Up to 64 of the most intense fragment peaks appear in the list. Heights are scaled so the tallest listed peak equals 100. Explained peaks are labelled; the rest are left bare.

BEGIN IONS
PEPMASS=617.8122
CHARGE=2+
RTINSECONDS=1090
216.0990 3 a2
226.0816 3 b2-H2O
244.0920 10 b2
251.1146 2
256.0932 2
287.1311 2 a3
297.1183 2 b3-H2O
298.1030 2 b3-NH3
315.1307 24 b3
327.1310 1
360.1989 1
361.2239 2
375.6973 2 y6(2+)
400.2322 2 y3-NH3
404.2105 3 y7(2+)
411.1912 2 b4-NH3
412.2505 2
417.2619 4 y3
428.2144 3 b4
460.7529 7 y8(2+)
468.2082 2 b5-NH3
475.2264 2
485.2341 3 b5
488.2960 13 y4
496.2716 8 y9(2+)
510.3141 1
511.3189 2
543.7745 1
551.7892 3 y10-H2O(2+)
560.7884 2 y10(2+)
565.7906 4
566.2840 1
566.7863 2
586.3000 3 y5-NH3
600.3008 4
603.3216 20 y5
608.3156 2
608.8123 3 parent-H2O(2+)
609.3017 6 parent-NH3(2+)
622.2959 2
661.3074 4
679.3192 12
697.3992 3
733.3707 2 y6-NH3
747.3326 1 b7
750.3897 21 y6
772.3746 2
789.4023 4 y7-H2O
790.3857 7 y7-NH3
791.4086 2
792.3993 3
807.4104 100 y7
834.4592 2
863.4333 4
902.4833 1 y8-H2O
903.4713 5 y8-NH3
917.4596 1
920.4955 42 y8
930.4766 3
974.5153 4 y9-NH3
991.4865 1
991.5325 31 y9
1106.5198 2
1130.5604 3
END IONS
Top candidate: NEALGFDANRK 0.99
Modified residues: none | Chemical formula: C52H83N17O18 | Monoisotopic mass: 1233.6102 Da | Intensity explained: 83% | Bonds covered: 8 of 10 | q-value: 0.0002 | Neutral mass: 1233.610 Da

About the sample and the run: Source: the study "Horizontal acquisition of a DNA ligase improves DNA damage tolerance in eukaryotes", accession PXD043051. The sample analysed here came from Adineta vaga. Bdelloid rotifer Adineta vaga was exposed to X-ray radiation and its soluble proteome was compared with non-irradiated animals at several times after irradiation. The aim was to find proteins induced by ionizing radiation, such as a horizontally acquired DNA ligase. Conditions of this sample: material: whole animal soluble protein extract. Digestion: trypsin. The data come from timsTOF Pro.